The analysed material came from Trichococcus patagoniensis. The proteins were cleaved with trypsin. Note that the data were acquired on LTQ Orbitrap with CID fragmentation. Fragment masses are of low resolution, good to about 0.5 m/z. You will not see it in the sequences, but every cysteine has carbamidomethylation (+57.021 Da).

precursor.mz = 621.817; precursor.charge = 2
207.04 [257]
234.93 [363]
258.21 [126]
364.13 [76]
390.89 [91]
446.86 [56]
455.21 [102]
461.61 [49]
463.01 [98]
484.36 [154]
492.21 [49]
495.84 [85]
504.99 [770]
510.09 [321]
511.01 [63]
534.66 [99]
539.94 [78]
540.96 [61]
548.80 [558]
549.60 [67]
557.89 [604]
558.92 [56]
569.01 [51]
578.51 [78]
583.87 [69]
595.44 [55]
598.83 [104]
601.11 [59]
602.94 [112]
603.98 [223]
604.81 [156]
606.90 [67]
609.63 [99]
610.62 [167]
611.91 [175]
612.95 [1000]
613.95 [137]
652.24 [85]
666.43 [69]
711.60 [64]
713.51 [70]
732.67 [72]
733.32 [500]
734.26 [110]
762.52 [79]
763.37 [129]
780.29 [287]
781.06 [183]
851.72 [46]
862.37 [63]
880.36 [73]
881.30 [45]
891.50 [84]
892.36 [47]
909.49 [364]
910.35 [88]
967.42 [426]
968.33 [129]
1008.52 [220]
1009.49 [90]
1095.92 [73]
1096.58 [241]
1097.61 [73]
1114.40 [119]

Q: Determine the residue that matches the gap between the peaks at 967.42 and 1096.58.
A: A gap of 129.16 fits glutamate (E), residue mass 129.04.

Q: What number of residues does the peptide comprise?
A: Residues: 10.

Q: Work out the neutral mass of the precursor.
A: 1241.619 Da, calculated as (m/z − 1.00728) × 2.

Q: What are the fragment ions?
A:
510.09: y4+
666.43: y5+
780.29: y6+
390.89: y6++
909.49: y7+
455.21: y7++
1008.52: y8+
504.99: y8++
578.51: y9++
234.93: b2+
463.01: b4+
733.32: b6+
967.42: b8+
484.36: b8++
1096.58: b9+
548.80: b9++
258.21: y2-H2O+
492.21: y4-H2O+
763.37: y6-NH3+
891.50: y7-H2O+
495.84: y8-H2O++
207.04: a2+
612.95: parent-H2O++
511.01: y4+ isotope
734.26: b6+ isotope
910.35: y7+ isotope
968.33: b8+ isotope
1009.49: y8+ isotope
1097.61: b9+ isotope

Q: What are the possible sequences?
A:
1. SFVENRPHEK [99%]

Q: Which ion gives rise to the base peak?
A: The m/z 612.95 peak is parent-H2O++, meaning the whole peptide after loss of water.